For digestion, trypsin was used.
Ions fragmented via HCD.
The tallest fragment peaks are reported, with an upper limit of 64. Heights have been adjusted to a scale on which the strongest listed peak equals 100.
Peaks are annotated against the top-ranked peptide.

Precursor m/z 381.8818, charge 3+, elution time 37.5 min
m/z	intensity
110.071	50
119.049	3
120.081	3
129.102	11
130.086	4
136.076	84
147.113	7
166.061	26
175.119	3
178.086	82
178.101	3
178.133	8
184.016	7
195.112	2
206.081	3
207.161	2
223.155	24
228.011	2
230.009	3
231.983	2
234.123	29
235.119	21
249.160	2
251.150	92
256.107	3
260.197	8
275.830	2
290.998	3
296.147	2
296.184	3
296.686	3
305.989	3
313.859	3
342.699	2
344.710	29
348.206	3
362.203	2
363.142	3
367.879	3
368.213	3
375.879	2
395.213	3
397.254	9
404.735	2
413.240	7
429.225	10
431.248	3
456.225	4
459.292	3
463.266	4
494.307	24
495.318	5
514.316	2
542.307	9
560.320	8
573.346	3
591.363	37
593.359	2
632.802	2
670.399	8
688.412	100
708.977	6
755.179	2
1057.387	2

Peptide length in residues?
9 residues.

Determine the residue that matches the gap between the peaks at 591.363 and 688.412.
The match is proline (P): gap 97.049, residue mass 97.053.

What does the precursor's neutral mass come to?
The m/z less the proton mass (1.00728), all multiplied by 3, is 1142.624 Da.

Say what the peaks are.
147.11 (y1 +K); 260.20 (y2 +L); 397.25 (y3 +H); 494.31 (y4 +P); 591.36 (y5 +P); 296.18 (y5^2+); 688.41 (y6 +P); 344.71 (y6^2+); 413.24 (y7^2+ +H); 275.83 (y7^3+); 206.08 (b1 +[+42.0106]-Y); 456.23 (b3 +LH); 129.10 (y1-18); 130.09 (y1-17); 178.09 (a1); 375.88 (prec-18^3+); 195.11 (int(PP)); 223.16 (int(LH-28)); 235.12 (int(HP)); 251.15 (int(LH)); 429.23 (int(HPPP)); 542.31 (int(PPPHL)); 110.07 (Imm-H); 136.08 (Imm-Y)

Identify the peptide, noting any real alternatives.
[+42.0106]-YLHPPPHLK [firm]